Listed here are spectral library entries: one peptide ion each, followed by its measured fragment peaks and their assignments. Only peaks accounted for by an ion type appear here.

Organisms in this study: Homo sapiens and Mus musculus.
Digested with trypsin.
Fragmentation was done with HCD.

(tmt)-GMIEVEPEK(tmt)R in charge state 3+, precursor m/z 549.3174
379.740; 1.00 y4^2
230.170; 0.72 tag ion
660.359; 0.63 b4
266.692; 0.48 y2^2
888.470; 0.33 b6
287.192; 0.28 b1
531.316; 0.27 b3
759.429; 0.25 b5
175.119; 0.22 y1
418.232; 0.22 b2
493.795; 0.22 y6^2
371.226; 0.15 y4-17^2
741.444; 0.14 y4-17
558.314; 0.12 y7^2
758.470; 0.12 y4
632.364; 0.10 a4
390.236; 0.07 a2
543.312; 0.07 p-18^3
614.859; 0.07 y8^2
503.321; 0.06 a3
860.472; 0.06 a6
227.103; 0.05 EP internal
1114.559; 0.05 b8
644.392; 0.05 y3-17
731.430; 0.05 a5
515.349; 0.05 y2-17
Certainty: 0.99

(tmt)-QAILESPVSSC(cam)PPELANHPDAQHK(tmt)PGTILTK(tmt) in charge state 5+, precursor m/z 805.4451
542.350; 1.00 b3
871.510; 0.86 b6
958.614; 0.81 y7
784.475; 0.77 b5
230.170; 0.65 tag ion
655.435; 0.62 b4
932.557; 0.59 y13^2
874.832; 0.58 y20^3
853.498; 0.47 b6-18
429.266; 0.43 b2
826.516; 0.31 y11^2
169.133; 0.29 PV-28 internal
376.275; 0.24 y1
284.161; 0.20 SPV internal
590.407; 0.20 y3
358.229; 0.19 b1
477.324; 0.19 y2
427.252; 0.17 AILE internal
906.501; 0.16 PDAQHK(tmt) internal
842.482; 0.16 y19^3
324.155; 0.15 PPE internal
197.128; 0.15 PV internal
133.043; 0.15 imm(C(cam))
266.150; 0.15 SPV-18 internal
1067.630; 0.14 b8
437.240; 0.13 PPEL internal
662.328; 0.12 PELANH internal
1001.086; 0.10 y14^2
227.102; 0.10 PE internal
1093.622; 0.10 y16^2
514.356; 0.10 a3
843.509; 0.09 a6
726.973; 0.09 y9^2
756.482; 0.08 a5
1263.209; 0.08 y19^2
1058.112; 0.08 y15^2
110.071; 0.08 imm(H)
508.273; 0.07 PPELA internal
861.561; 0.07 y6
767.446; 0.07 b5-17
884.028; 0.07 y12^2
340.186; 0.07 PEL internal
703.491; 0.07 y4
243.134; 0.07 LE internal
371.194; 0.06 SPVS internal
1150.160; 0.06 y17^2
185.092; 0.06 SP internal
Certainty: 0.99